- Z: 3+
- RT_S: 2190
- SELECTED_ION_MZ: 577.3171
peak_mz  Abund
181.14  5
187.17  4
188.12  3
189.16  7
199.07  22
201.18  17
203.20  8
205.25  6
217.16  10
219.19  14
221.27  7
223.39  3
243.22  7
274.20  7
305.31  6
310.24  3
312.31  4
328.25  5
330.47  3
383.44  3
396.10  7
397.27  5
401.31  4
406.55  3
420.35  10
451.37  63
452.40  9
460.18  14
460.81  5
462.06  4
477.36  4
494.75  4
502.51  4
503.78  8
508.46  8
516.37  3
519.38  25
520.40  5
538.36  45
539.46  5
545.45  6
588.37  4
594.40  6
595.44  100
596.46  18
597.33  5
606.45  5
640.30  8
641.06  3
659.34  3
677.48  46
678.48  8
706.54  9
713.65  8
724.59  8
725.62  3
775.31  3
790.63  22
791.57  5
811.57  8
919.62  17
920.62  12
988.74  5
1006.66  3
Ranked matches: {"(+304.21)-DVSALESEGSK(+304.21)": "very high"}
Error: -3.5 ppm | Matched intensity: 63% | Protein match: C-Jun-amino-terminal kinase-interacting protein 4 (Spag9, A0A0G2K6E8) | Location: 719-729 | Measured neutral mass: 1728.929 Da | Residues whose order the peaks leave open: S3-A4
Peak labels: b1+ (420.35) | y1+ (451.37) | y1+ M+1 (452.40) | b6++ (460.18) | b7++ (503.78) | b2+ (519.38) | y2+ (538.36) | y2+ M+1 (539.46) | y3+ (595.44) | y3+ M+1 (596.46) | b4+ (677.48) | b4+ M+1 (678.48) | y4-H2O+ (706.54) | y4+ (724.59) | y4+ M+1 (725.62) | b5+ (790.63) | b5+ M+1 (791.57) | y5+ (811.57) | b6+ (919.62) | b6+ M+1 (920.62) | b7+ (1006.66)

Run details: Source organism: Rattus rattus. The sample: material: INS-1E insulinoma cells; strain: INS-1E. Digestion of the proteins employed trypsin. Acquisition details: instrument LTQ Orbitrap Velos, fragmentation CID. Fragment masses are of low resolution, good to about 0.5 m/z.